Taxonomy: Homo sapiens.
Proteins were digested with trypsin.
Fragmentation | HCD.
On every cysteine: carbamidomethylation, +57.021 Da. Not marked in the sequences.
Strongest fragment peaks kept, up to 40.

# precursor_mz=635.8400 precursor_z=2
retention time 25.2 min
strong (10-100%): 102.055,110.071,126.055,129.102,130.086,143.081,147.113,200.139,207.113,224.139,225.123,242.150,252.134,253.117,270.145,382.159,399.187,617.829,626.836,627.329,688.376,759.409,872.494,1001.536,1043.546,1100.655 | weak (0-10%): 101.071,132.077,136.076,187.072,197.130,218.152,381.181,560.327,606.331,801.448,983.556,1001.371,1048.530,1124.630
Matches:
  (ac)-QVEIAQREGAK (prob. 99%)
Modifications: acetylation on the N-terminus | Theoretical neutral mass: 1269.6677 Da | Precursor mass error: -1.8 ppm | Protein's organism: Homo sapiens | Neutral mass: 1269.665 Da
Ion assignments: imm(Q) = 101.07; imm(E) = 102.06; y1-H2O = 129.10; y1-NH3 = 130.09; a1 = 143.08; y1 = 147.11; internal-EG = 187.07; y2-H2O = 200.14; y2 = 218.15; a2 = 242.15; b2-H2O = 252.13; b2-NH3 = 253.12; b2 = 270.15; b3-NH3 = 382.16; b3 = 399.19; prec-H2O²⁺ = 626.84; prec-NH3²⁺ = 627.33; y6 = 688.38; y7 = 759.41; y8 = 872.49; y9 = 1001.54